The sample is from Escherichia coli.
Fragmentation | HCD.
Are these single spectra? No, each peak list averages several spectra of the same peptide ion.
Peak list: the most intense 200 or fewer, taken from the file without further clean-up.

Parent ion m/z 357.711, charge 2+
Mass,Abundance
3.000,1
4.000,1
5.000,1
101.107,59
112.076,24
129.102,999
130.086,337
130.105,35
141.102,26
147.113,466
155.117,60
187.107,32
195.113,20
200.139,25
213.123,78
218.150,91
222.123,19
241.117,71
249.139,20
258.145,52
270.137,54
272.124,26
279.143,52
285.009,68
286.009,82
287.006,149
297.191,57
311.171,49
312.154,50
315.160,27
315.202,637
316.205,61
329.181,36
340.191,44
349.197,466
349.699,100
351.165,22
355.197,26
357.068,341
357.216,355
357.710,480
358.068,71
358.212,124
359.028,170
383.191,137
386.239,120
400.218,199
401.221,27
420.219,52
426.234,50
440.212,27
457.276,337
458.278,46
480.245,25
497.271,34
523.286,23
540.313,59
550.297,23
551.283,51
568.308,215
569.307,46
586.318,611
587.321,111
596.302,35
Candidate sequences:
* KEAAPAK | 99%
PTMs: none
Cleavages seen: 6 of 6
Source protein: Bifunctional aldehyde-alcohol dehydrogenase AdhE (adhE, P0A9Q7)
Location: 876-882
Ions assigned: a1 at 101.107, y1-18 at 129.102, y1-17 at 130.086, y1-18 isotope at 130.105, y1 at 147.113, y2-18 at 200.139, y2 at 218.150, b2-17 at 241.117, b5^2 at 249.139, b2 at 258.145, internal EAA at 272.124, y3-18 at 297.191, b3-18 at 311.171, b3-17 at 312.154, y3 at 315.202, y3 isotope at 316.205, b3 at 329.181, p-17^2 at 349.197, p-17^2 isotope at 349.699, p^2 at 357.710, p^2 isotope at 358.212, b4-17 at 383.191, y4 at 386.239, b4 at 400.218, b4 isotope at 401.221, y5 at 457.276, y5 isotope at 458.278, b5-17 at 480.245, b5 at 497.271, a6 at 540.313, b6-18 at 550.297, b6-17 at 551.283, b6 at 568.308, b6 isotope at 569.307, y6 at 586.318, y6 isotope at 587.321